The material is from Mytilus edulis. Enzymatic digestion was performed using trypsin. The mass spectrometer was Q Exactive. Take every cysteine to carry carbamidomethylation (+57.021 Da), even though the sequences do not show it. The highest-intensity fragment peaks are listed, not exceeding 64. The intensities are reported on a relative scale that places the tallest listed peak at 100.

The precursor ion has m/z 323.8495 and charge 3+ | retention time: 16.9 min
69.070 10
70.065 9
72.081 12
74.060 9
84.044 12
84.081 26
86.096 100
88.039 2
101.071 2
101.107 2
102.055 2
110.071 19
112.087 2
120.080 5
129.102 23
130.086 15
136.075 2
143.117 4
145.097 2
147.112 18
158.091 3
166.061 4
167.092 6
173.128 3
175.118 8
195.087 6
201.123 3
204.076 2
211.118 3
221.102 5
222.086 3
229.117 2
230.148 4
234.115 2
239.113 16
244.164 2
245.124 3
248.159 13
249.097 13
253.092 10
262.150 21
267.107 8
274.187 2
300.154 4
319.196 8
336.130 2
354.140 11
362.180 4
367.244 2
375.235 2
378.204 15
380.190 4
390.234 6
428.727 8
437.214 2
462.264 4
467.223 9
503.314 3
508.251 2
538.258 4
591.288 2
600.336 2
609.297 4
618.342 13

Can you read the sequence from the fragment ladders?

Given a precursor m/z of 323.8495 and a charge of 3+, the neutral mass equals 968.527 Da.

y ladder (C-terminus first), start = water + proton (19.018):
y1 147.112: +128.094 = K
y2 248.159: +101.047 = T
y3 319.196: +71.037 = A
y4 390.234: +71.038 = A
y5 503.314: +113.080 = L/I
y6 618.342: +115.028 = D
From the last y ion up to MH+: 351.19 = a stretch of undetermined residues

Together the steps give [gap 351.19]DLAATK, with each open stretch written as its mass. Read L as L or I.

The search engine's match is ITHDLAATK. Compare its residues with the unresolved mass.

ITH accounts for the 351.19 gap (calc. 351.191).
Whole peptide: calculated 968.529 Da, measured 968.527.

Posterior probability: 0.99
Ion assignments: {"74.06": "y1++", "84.08": "Imm-K-NH3", "86.10": "Imm-L/I", "88.04": "Imm-D", "101.11": "Imm-K", "110.07": "Imm-H", "129.10": "y1-H2O", "130.09": "y1-NH3", "147.11": "y1", "201.12": "int DL-CO", "211.12": "int TH-CO", "221.10": "int TH-H2O", "229.12": "int DL", "230.15": "y2-H2O", "234.12": "b4++", "239.11": "int TH", "248.16": "y2", "253.09": "int HD", "300.15": "int DLA", "319.20": "y3", "336.13": "int THD-H2O", "354.14": "int THD", "378.20": "y7++", "390.23": "y4", "428.73": "y8++", "437.21": "int HDLA", "467.22": "b4", "503.31": "y5", "600.34": "y6-H2O", "618.34": "y6"}